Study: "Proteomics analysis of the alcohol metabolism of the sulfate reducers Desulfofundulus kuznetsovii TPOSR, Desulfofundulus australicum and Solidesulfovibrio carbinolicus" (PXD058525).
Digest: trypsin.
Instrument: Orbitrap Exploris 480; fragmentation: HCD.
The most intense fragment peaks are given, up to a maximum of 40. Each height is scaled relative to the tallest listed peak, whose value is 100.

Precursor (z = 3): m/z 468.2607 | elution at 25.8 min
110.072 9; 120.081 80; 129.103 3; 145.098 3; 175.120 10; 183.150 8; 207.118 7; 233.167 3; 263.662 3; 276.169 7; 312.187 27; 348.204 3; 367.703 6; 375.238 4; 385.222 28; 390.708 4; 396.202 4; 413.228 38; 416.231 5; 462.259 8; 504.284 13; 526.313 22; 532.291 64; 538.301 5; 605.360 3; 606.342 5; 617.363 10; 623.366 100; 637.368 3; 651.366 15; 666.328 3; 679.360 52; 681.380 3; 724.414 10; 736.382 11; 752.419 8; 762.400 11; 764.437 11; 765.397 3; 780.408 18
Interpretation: RLDFFTPLHTR (high)
PTMs: none; Elemental formula: C65H99N19O16; Monoisotopic mass: 1401.7517 Da; Matched intensity: 85%; Bonds covered: 8 of 10; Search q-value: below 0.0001; From protein: SAM-dependent methyltransferase (C3Y92_20415, A0A4P6HVT1); Observed mass: 1401.760 Da
Fragment matches:
y1+ 175.120
y2+ 276.169
y3+ 413.228
y3++ 207.118
y4+ 526.313
y4++ 263.662
y5+ 623.366
y5++ 312.187
y6+ 724.414
b3+ 385.222
b4+ 532.291
b5+ 679.360
b6+ 780.408
b6++ 390.708
y3-NH3+ 396.202
y5-H2O+ 605.360
y5-NH3+ 606.342
b6-H2O+ 762.400
a5+ 651.366
a6+ 752.419
prec-H2O+++ 462.259
int. PLH 348.204
immonium H 110.072
immonium F 120.081